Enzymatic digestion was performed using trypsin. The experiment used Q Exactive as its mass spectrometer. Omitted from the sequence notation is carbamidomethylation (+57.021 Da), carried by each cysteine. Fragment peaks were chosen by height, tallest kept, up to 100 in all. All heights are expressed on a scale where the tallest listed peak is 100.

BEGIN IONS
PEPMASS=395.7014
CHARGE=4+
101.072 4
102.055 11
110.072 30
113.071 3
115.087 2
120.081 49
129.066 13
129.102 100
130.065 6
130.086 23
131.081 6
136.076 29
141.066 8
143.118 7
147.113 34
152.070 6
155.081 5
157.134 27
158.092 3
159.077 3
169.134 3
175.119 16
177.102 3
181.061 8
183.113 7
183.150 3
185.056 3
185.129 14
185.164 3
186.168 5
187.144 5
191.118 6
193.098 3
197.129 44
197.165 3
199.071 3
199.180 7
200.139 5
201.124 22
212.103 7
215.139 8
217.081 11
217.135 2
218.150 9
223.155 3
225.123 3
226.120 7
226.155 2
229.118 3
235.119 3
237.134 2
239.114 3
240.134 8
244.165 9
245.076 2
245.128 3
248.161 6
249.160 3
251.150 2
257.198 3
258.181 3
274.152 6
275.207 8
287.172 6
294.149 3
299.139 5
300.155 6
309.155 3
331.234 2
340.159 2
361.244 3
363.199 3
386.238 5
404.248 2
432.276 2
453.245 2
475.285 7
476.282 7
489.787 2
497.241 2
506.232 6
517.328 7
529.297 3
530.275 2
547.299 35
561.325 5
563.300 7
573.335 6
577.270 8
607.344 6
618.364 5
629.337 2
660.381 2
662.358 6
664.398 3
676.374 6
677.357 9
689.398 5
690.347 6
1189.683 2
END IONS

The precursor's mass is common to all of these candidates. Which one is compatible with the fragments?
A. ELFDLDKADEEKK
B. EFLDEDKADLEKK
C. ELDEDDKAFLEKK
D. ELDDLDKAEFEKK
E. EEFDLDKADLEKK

The answer is C. Count of matched b and y ions: 3 for A, 4 for B, 8 for C, 3 for D and 4 for E.

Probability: 0.99
Ions assigned: [(147.11, "y1 +K"), (275.21, "y2 +K"), (404.25, "y3 +E"), (517.33, "y4 +L"), (664.40, "y5 +F"), (432.28, "y7^2 +KA"), (489.79, "y8^2 +D"), (547.30, "y9^2 +D"), (129.10, "y1-18"), (130.09, "y1-17"), (257.20, "y2-18"), (258.18, "y2-17"), (386.24, "y3-18"), (225.12, "b2-18"), (102.06, "a1"), (215.14, "a2"), (120.08, "imm F")]